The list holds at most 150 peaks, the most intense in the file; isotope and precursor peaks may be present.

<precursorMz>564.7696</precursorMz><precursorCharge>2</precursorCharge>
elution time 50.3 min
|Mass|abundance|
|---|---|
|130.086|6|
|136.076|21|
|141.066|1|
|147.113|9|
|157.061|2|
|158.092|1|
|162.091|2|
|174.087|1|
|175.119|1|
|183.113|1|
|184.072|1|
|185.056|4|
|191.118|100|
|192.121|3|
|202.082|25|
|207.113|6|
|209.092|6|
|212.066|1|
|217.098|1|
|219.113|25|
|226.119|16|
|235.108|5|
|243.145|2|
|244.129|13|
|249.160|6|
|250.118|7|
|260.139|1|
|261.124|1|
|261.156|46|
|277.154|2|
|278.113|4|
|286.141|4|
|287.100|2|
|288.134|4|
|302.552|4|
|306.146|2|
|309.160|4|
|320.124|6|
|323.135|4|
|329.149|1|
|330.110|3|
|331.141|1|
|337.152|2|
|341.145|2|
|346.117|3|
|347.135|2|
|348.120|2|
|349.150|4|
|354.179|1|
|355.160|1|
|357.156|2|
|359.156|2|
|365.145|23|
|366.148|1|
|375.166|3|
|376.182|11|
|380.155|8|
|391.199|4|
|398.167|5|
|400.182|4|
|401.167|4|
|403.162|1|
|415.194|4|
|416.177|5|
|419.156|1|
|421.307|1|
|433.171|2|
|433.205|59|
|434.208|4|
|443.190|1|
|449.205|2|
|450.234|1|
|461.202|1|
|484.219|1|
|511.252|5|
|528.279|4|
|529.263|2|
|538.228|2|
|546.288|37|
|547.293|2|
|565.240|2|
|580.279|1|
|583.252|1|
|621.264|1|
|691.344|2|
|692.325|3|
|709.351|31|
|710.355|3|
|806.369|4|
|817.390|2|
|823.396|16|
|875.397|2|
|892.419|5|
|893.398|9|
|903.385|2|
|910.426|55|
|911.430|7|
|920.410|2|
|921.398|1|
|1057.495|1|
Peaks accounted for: 147.113 -> y1 | 261.156 -> y2 | 376.182 -> y3 | 433.205 -> y4 | 546.288 -> y5 | 709.351 -> y6 | 823.396 -> y7 | 910.426 -> y8 | 1057.495 -> y9 | 219.113 -> b2 | 306.146 -> b3 | 583.252 -> b5 | 130.086 -> y1-17 | 243.145 -> y2-18 | 244.129 -> y2-17 | 359.156 -> y3-17 | 415.194 -> y4-18 | 416.177 -> y4-17 | 528.279 -> y5-18 | 529.263 -> y5-17 | 691.344 -> y6-18 | 692.325 -> y6-17 | 806.369 -> y7-17 | 892.419 -> y8-18 | 893.398 -> y8-17 | 288.134 -> b3-18 | 403.162 -> b4-17 | 191.118 -> a2 | 174.087 -> int SN-28 | 184.072 -> int SN-18 | 202.082 -> int SN | 207.113 -> int FS-28 | 217.098 -> int FS-18 | 235.108 -> int FS | 249.160 -> int YL-28 | 250.118 -> int NY-28 | 277.154 -> int YL | 278.113 -> int NY | 286.141 -> int LGD | 287.100 -> int GDN | 331.141 -> int FSN-18 | 347.135 -> int SNY-18 | 349.150 -> int FSN | 365.145 -> int SNY | 391.199 -> int NYL | 400.182 -> int LGDN | 449.205 -> int YLGD | 136.076 -> imm(Y) | 192.121 -> a2 M+1 | 366.148 -> int SNY M+1 | 434.208 -> y4 M+1 | 547.293 -> y5 M+1 | 710.355 -> y6 M+1 | 911.430 -> y8 M+1
Interpretation: AFSNYLGDNK
Assignment confidence: 0.99
Calculated monoisotopic mass: 1127.5247 Da
Intensity explained: 83%
Backbone bonds with an ion: 9 of 9
Protein: S-formylglutathione hydrolase (KK1_044876, A0A151QV31)
Protein positions: 262-271
Taxon: Cajanus cajan
Measured neutral mass: 1127.525 Da
Residues whose order the peaks leave open: none

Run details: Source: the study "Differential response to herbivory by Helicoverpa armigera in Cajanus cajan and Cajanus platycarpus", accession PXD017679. organism=Cajanus cajan. Sample conditions: material: leaf. Cleaved with trypsin. MS used: Q Exactive HF.